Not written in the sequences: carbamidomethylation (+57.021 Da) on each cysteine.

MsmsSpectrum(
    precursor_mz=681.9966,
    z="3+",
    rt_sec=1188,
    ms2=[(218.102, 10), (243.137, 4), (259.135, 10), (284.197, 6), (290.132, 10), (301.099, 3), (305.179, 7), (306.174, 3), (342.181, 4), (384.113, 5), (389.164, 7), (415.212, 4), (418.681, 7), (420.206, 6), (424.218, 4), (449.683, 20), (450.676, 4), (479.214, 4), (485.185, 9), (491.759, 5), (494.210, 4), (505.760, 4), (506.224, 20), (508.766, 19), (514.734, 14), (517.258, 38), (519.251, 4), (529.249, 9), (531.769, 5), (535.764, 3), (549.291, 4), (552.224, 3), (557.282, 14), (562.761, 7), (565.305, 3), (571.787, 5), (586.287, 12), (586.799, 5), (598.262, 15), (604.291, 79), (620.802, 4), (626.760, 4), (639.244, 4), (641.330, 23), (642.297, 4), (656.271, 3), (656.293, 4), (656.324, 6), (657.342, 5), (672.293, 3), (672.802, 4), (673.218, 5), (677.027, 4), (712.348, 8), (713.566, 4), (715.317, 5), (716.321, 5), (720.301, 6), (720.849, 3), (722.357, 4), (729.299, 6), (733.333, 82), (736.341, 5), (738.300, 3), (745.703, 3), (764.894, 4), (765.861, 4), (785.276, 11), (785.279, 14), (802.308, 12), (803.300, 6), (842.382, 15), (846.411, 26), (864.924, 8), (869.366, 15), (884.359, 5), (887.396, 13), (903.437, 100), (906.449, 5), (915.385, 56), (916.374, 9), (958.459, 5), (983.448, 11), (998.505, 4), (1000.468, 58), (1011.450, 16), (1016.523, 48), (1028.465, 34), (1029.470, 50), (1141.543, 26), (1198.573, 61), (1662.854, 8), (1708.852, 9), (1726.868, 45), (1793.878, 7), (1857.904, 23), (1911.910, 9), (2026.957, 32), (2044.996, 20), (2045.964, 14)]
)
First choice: WMAEHM(ox)LLLGIESPDGTK (prob. 0.99)
Explained intensity: 59%; Bonds covered: 13 of 17; From protein: Phosphoenolpyruvate carboxykinase [GTP] (pckG, B2URF0)
Matched peaks: 259.14 [y5(2+)] | 284.20 [int LLG] | 290.13 [a2] | 305.18 [y3] | 389.16 [b3] | 420.21 [y4] | 508.77 [y10(2+)] | 514.73 [b8(2+)] | 517.26 [y5] | 565.31 [y11(2+)] | 586.29 [y6-H2O] | 604.29 [y6] | 656.32 [b11(2+)] | 715.32 [y7-H2O] | 720.85 [b12(2+)] | 733.33 [y7] | 738.30 [b6-CH4SO] | 802.31 [b6] | 846.41 [y8] | 903.44 [y9] | 915.39 [b7] | 998.51 [y10-H2O] | 1000.47 [a8] | 1016.52 [y10] | 1028.47 [b8] | 1141.54 [b9] | 1198.57 [b10] | 1662.85 [y16-CH4SO] | 1708.85 [y16-H2O] | 1726.87 [y16] | 1857.90 [y17]

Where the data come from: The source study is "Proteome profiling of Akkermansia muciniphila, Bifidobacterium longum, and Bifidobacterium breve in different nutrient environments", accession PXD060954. Sampled organism(s): Akkermansia muciniphila ATCC BAA-835. The sample: strain: ATCC BAA-835; treatment: monoculture; medium: BHI base medium; material: cell pellet; time: 24 h. The sample was digested using trypsin. Analysis was carried out on timsTOF Pro.